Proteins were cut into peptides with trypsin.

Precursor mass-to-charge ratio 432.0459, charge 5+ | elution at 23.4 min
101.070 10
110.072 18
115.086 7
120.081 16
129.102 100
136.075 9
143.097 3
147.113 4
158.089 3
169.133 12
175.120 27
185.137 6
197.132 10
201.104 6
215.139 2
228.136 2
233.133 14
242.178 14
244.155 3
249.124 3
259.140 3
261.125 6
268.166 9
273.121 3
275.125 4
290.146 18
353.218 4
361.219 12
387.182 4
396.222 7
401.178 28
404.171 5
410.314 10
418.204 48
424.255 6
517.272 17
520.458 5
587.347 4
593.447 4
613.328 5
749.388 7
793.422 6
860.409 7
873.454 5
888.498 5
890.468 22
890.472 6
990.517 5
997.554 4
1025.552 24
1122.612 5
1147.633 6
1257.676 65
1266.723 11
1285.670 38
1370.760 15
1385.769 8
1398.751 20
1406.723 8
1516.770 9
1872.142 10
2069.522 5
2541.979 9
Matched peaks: y1+ +R at 175.120, y2+ +D at 290.146, y3+ +Q at 418.204, y4+ +V at 517.272, y4++ at 259.140, y6+ +YL at 793.422, y7+ +P at 890.472, y11+ at 1406.723, b11+ at 1266.723, y2-NH3+ at 273.121, y3-NH3+ at 401.178, y5-NH3+ at 613.328, y7-NH3+ at 873.454, y12-H2O+ at 1516.770, int PVA at 268.166, int EHH at 404.171, imm(Q) at 101.070, imm(H) at 110.072, imm(Y) at 136.075
Proposed peptides:
1) IKPVALQIEHHPYLVQDR	90%
PTMs: none; Monoisotopic mass: 2155.1902 Da; Intensity explained: 32%; Cleavages seen: 7 of 17; Neutral mass: 2155.193 Da